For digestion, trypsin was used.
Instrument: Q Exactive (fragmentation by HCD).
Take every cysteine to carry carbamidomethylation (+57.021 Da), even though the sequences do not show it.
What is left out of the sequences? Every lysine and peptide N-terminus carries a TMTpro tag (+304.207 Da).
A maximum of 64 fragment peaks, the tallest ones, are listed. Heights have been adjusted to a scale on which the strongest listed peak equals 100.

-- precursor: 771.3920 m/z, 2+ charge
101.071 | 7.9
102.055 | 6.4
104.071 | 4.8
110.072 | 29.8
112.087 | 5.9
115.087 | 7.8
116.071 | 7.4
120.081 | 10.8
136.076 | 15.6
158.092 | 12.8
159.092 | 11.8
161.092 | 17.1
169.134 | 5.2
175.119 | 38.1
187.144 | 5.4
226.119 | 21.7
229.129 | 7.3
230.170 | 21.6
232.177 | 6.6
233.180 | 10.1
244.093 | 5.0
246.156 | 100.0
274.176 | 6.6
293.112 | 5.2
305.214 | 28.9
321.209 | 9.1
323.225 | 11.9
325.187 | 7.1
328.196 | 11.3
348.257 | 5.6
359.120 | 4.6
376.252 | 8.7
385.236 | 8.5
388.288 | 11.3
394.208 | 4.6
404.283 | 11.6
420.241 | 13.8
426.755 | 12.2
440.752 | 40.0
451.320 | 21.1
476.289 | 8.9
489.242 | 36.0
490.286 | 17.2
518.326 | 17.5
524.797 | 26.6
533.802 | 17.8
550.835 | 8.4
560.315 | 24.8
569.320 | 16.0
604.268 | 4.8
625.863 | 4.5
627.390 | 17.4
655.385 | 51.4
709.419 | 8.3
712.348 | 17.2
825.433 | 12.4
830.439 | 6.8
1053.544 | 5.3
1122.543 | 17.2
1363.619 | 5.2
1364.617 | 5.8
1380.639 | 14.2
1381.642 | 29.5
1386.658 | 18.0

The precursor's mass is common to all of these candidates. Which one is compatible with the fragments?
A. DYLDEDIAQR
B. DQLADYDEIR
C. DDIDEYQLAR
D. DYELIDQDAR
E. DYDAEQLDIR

Option D, DYELIDQDAR. Matched b and y ions stand at 3 for A, 3 for B, 4 for C, 10 for D and 3 for E.

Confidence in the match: 99%
Marked peaks: 101.071 immonium Q, 102.055 immonium E, 112.087 immonium R-17, 136.076 immonium Y, 158.092 y(1)-17, 175.119 y(1), 229.129 y(2)-17, 246.156 y(2), 305.214 cleaved tag, 359.120 int(DQD), 420.241 b(1), 489.242 y(4), 604.268 y(5), 712.348 b(3), 825.433 b(4), 830.439 y(7), 1053.544 b(6), 1122.543 y(9)